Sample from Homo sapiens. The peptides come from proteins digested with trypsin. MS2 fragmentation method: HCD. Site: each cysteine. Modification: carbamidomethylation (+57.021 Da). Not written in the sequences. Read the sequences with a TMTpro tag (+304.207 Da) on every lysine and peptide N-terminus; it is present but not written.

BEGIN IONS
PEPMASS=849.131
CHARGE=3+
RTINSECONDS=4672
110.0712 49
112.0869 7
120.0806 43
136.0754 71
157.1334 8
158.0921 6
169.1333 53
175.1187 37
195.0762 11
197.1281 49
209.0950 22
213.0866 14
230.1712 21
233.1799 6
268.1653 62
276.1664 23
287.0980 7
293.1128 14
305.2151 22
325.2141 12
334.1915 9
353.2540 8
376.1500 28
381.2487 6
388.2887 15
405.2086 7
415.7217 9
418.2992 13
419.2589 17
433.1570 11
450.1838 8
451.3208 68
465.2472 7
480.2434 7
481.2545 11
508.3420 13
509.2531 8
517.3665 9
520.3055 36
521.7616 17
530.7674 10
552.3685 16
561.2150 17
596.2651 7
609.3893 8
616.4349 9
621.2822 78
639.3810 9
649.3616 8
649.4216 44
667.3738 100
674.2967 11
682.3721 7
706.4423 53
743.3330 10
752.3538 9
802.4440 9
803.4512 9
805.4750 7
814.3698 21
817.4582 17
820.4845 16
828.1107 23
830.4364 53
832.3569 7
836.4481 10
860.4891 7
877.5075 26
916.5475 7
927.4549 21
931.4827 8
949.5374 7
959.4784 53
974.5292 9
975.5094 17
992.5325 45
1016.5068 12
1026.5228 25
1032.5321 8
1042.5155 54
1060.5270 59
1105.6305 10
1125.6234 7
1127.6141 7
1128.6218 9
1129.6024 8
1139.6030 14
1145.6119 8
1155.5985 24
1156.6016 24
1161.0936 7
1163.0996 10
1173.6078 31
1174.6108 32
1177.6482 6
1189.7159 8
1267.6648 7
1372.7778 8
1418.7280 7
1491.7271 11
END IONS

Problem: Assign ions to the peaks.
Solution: 451.3208 is y1 +K | 552.3685 is y2 +T | 649.4216 is y3 +P | 325.2141 is y3++ | 706.4423 is y4 +G | 820.4845 is y5 +N | 877.5075 is y6 +G | 992.5325 is y7 +N(+0.98) | 1372.7778 is y11 | 419.2589 is b1 +N | 520.3055 is b2 +T | 667.3738 is b3 +F | 830.4364 is b4 +Y | 959.4784 is b5 +E | 1060.5270 is b6 +T | 1173.6078 is b7 +L | 803.4512 is y5-NH3 | 974.5292 is y7-H2O | 975.5094 is y7-NH3 | 649.3616 is b3-H2O | 1042.5155 is b6-H2O | 1155.5985 is b7-H2O | 639.3810 is a3 | 802.4440 is a4 | 931.4827 is a5 | 1032.5321 is a6 | 1145.6119 is a7 | 169.1333 is internal PV-CO | 197.1281 is internal PV | 268.1653 is internal PVA | 287.0980 is internal N(+0.98)GN | 293.1128 is internal YE | 381.2487 is internal LPVA | 120.0806 is immonium F | 136.0754 is immonium Y | 305.2151 is cleaved tag | 1156.6016 is b7-H2O isotope | 1174.6108 is b7 isotope

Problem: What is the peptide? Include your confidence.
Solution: NTFYETLPVAIN(+0.98)GNGPTK, high, 99%

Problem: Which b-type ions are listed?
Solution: b1, b2, b3, b4, b5, b6 and b7.

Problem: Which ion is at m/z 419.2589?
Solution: The ion at m/z 419.2589 is b1, corresponding to the first residue (N), charge 1+.